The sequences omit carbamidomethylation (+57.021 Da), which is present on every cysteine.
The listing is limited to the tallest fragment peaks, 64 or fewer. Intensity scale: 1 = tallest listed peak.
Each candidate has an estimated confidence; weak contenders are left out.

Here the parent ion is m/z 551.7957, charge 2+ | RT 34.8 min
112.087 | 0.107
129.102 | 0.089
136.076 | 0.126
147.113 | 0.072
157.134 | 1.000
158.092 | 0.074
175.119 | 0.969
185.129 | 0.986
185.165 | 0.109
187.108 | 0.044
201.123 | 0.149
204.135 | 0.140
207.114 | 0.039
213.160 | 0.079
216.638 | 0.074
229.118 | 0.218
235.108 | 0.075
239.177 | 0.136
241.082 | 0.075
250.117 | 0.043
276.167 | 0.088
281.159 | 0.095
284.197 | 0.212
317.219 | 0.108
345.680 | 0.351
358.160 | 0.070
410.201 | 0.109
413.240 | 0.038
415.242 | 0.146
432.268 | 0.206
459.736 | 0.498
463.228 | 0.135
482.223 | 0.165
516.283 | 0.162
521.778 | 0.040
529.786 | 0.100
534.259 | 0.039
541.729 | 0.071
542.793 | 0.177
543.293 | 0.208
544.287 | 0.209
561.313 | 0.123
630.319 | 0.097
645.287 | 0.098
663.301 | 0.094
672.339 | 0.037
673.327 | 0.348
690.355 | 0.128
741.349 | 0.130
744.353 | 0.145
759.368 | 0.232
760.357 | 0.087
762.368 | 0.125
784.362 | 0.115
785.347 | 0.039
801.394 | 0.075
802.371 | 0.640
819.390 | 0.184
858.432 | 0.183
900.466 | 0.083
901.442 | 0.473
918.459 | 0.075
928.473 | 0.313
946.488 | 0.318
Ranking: {"ALVEEETRR": "99%"}
Calculated monoisotopic mass: 1101.5778 Da
Matched intensity: 71%
Bonds covered: 7 of 8
Precursor neutral mass: 1101.577 Da
Order not fixed by the main ion series: T7-R8
Peak assignments:
112.087 → immonium R-NH3
157.134 → a2+
158.092 → y1-NH3+
175.119 → y1+
185.129 → b2+
185.165 → internal-LV-CO
201.123 → internal-VE-CO
213.160 → internal-LV
229.118 → internal-VE
281.159 → y4++
284.197 → b3+
345.680 → y5++
358.160 → internal-VEE
410.201 → y6++
413.240 → b4+
415.242 → y3-NH3+
432.268 → y3+
459.736 → y7++
516.283 → y8++
542.793 → parent-H2O++
543.293 → parent-H2O++ M+1
544.287 → y4-NH3+
561.313 → y4+
672.339 → y5-H2O+
673.327 → y5-NH3+
690.355 → y5+
802.371 → y6-NH3+
819.390 → y6+
901.442 → y7-NH3+
918.459 → y7+
928.473 → b8+

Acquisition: The sample analysed here came from Homo sapiens. Fragmentation technique: HCD.